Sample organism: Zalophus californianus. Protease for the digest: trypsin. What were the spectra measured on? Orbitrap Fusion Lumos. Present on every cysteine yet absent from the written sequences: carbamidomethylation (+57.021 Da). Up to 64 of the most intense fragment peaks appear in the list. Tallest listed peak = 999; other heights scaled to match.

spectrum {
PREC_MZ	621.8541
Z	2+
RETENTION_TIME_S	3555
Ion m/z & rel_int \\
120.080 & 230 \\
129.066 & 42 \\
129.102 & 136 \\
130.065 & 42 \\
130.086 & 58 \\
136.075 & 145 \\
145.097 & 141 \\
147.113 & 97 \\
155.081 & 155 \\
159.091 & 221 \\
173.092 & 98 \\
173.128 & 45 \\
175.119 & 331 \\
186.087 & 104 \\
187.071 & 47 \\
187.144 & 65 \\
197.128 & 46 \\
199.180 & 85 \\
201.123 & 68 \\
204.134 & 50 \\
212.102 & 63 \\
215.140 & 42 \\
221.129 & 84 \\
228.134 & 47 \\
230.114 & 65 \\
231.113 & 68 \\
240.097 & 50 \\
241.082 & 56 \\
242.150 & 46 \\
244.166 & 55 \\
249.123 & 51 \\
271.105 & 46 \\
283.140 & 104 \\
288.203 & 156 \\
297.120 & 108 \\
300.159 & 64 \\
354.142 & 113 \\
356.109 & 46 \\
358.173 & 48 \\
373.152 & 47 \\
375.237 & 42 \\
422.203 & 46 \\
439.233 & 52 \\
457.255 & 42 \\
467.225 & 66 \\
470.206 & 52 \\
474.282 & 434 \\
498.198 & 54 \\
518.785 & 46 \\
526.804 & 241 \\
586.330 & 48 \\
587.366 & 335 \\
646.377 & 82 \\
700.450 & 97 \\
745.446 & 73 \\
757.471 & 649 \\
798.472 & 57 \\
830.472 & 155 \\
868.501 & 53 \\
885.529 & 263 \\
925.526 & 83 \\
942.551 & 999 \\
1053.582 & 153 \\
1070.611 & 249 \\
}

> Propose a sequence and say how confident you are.
ATQGQGLIWLR (almost certain)

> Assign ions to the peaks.
a2 (145.097) | b2-H2O (155.081) | immonium W (159.091) | b2 (173.092) | y1 (175.119) | internal QG (186.087) | internal TQ-H2O (212.102) | internal TQ (230.114) | b3-H2O (283.140) | y2 (288.203) | b4 (358.173) | y3-NH3 (457.255) | y3 (474.282) | y10²⁺ (586.330) | y4 (587.366) | y5 (700.450) | y6 (757.471) | y7-NH3 (868.501) | y7 (885.529) | y8-NH3 (925.526) | y8 (942.551) | y9-NH3 (1053.582) | y9 (1070.611)

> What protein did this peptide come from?
CD5 antigen-like (CD5L, A0A6J2ER94), residues 196 to 206.